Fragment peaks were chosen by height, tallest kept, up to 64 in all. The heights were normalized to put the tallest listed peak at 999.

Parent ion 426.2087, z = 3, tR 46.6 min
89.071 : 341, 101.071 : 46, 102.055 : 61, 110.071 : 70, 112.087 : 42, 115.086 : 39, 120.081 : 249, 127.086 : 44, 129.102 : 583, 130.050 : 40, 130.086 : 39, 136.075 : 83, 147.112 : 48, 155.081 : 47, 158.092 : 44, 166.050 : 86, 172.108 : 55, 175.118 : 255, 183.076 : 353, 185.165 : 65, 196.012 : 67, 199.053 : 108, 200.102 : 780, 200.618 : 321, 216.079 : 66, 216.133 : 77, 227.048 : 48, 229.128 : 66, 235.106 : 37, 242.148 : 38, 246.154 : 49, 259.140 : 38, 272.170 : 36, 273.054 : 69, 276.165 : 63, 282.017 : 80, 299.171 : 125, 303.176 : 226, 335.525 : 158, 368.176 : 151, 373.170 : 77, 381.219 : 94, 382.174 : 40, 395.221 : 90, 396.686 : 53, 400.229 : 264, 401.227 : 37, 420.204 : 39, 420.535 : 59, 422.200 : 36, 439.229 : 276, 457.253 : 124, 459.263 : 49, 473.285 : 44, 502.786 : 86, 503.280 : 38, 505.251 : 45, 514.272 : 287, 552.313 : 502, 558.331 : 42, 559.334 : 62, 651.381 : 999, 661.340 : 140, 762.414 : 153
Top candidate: C[Pyro-carbamidomethyl]ESKKFGGPGAR, probability 75%
Measured neutral mass: 1275.604 Da
Explained peaks: 200.62 is y4++, 514.27 is y6, 400.23 is y4, 175.12 is y1, 120.08 is immonium F, 303.18 is y3, 335.53 is y10+++, 661.34 is y7, 457.25 is y5, 395.22 is y8++, 502.79 is y10++, 373.17 is b6-H2O++, 273.05 is b2, 229.13 is y5++, 102.06 is immonium E, 420.54 is precursor-NH3+++, 246.15 is y2, 158.09 is y1-NH3, 112.09 is immonium R-NH3, 382.17 is b6++, 420.20 is precursor-H2O+++

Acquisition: The study's record names Homo sapiens and Mus musculus. The peptides result from digestion with trypsin. Instrument of acquisition: Q Exactive.